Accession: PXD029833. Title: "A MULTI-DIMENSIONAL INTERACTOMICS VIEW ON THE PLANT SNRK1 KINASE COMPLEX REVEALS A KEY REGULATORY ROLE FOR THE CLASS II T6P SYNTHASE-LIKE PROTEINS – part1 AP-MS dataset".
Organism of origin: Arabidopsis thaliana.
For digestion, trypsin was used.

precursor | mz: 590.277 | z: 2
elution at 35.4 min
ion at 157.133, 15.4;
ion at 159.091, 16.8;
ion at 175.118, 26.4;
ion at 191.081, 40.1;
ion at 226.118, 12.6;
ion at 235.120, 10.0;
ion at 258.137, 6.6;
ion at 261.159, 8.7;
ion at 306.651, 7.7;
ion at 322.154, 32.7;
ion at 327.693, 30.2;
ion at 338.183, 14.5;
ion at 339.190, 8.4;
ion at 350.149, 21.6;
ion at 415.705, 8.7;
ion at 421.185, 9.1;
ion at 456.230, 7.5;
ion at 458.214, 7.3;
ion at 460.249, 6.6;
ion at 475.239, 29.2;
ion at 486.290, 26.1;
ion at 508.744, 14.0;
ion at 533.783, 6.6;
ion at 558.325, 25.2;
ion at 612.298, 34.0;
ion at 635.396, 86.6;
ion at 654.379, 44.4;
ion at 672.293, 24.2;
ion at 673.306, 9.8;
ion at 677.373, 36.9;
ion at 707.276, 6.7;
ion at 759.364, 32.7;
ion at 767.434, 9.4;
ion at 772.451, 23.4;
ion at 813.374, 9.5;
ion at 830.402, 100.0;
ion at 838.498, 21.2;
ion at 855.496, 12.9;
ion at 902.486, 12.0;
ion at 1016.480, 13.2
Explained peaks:
175.12 → y(1)+
338.18 → y(2)+
475.24 → y(3)+
612.30 → y(4)+
306.65 → y(4)++
759.36 → y(5)+
830.40 → y(6)+
415.71 → y(6)++
1016.48 → y(7)+
508.74 → y(7)++
350.15 → b(2)+
421.19 → b(3)+
458.21 → y(3)-NH3+
813.37 → y(6)-NH3+
322.15 → a(2)+
159.09 → imm. W
Match: YWAFHHYR
Estimated confidence: 0.99
Mods: none; Bond coverage: 7 of 7; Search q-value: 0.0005; Residues whose order the peaks leave open: none